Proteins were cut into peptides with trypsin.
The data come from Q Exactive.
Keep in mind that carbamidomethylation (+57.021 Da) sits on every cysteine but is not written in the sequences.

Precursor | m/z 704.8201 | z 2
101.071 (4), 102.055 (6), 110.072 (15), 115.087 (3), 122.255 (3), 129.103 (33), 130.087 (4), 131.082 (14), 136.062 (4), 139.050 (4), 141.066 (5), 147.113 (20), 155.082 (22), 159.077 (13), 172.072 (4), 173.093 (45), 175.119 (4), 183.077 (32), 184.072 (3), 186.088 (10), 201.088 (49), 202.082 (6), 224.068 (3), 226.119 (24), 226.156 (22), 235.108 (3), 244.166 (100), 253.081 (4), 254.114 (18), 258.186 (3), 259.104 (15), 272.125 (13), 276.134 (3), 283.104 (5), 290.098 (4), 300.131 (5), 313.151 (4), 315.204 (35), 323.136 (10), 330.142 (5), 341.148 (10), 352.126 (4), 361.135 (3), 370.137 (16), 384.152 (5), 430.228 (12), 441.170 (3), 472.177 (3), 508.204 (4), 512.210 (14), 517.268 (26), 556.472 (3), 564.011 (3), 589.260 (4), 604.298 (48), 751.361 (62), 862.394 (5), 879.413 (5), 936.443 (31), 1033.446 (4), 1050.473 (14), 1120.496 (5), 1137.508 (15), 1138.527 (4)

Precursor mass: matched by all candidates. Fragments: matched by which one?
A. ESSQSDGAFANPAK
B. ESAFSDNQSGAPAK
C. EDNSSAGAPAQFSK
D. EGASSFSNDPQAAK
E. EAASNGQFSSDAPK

E, i.e. EAASNGQFSSDAPK. The number of matched b and y ions is 2 for A, 2 for B, 1 for C, 1 for D and 13 for E.

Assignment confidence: 99%
Marked peaks:
101.071,imm(Q)
102.055,a1
129.103,y1-H2O
130.087,y1-NH3
131.082,internal AS-CO
141.066,internal AS-H2O
147.113,y1
159.077,internal AS
172.072,internal NG
173.093,a2
183.077,b2-H2O
184.072,internal SN-H2O
186.088,internal GQ
201.088,b2
202.082,internal SN
226.156,y2-H2O
235.108,internal FS
244.166,y2
254.114,b3-H2O
259.104,internal SNG
272.125,b3
276.134,internal QF
290.098,internal SSD
300.131,internal NGQ
315.204,y3
330.142,internal ASNG
341.148,b4-H2O
361.135,internal SSDA
430.228,y4
512.210,b6-H2O
517.268,y5
604.298,y6
751.361,y7
862.394,y8-NH3
879.413,y8
936.443,y9
1033.446,y10-NH3
1050.473,y10
1120.496,y11-NH3
1137.508,y11